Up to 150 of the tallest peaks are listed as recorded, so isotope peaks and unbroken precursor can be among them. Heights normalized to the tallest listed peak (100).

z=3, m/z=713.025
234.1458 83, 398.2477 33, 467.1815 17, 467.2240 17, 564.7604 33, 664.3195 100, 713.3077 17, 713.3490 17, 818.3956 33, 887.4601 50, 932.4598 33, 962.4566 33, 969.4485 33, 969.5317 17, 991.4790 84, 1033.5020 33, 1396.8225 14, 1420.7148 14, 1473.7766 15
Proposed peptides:
1) ADGIQGYLNTIDLVC(cam)QAASK (90%)
Modifications: carbamidomethylation on C15
Intensity explained: 59%
Bond coverage: 6 of 19
Observed mass: 2136.053 Da
Order taken from the database: A1-L8, D12-V14, C15-A18, S19-K20
Peak assignments:
mz,ion
664.3195,y6
991.4790,y9
234.1458,y2
818.3956,b8
932.4598,b9
1033.5020,b10
467.2240,b5-H2O
1473.7766,b14

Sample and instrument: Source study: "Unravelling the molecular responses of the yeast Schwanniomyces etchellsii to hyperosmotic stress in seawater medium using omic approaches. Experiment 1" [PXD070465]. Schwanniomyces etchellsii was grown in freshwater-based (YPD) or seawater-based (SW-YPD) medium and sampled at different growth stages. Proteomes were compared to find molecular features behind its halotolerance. The sample: organism: Schwanniomyces etchellsii; strain: CECT 11406; material: yeast cells. Proteolysis: trypsin. MS used: TripleTOF 6600+.